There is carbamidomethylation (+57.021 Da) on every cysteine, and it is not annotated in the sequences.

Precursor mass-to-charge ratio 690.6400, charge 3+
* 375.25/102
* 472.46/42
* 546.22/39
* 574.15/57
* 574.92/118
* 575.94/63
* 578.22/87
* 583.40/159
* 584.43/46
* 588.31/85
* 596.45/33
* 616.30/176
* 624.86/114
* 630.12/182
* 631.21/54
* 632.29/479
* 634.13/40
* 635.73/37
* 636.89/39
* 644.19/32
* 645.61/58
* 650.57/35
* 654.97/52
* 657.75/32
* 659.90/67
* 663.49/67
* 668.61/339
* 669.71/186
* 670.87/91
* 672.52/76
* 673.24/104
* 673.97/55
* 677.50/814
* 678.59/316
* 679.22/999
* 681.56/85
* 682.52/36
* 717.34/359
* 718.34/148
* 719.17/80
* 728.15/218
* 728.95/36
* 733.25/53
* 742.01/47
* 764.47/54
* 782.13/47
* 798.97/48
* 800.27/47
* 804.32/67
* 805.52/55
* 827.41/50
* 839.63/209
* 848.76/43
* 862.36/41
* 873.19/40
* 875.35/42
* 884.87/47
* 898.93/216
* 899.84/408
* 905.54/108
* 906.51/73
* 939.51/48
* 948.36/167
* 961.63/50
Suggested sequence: ARDCLTPM(+15.99)GM(+15.99)TSENVAER (confidence 0.99)
Formula: C80H136N26O32S3
Calculated monoisotopic mass: 2068.8976 Da
Mass error: +0.3 ppm
Intensity explained: 30%
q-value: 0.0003
Taxon: Mus musculus
Peak annotations:
  375.25 y3+
  588.31 y5+
  804.32 y7+
  905.54 y8+
  728.15 y13++
  616.30 b5+
  583.40 b10++
  798.97 b14++
  948.36 b17++
  624.86 b11-H2O++
  677.50 y12++ or b12++
  717.34 y6+ or b6+
  906.51 y8+ isotope

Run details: The study's record names Mus musculus and Rattus norvegicus. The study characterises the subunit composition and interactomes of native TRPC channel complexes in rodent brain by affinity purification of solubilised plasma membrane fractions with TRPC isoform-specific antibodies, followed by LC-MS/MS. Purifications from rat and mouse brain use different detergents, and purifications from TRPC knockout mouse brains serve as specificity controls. Sample conditions: material: brain plasma membrane-enriched fraction; genotype: wild type; extract: solubilised in ComplexioLyte CL-47. The digestion used trypsin. The fragment scans are low resolution (about ±0.5 m/z).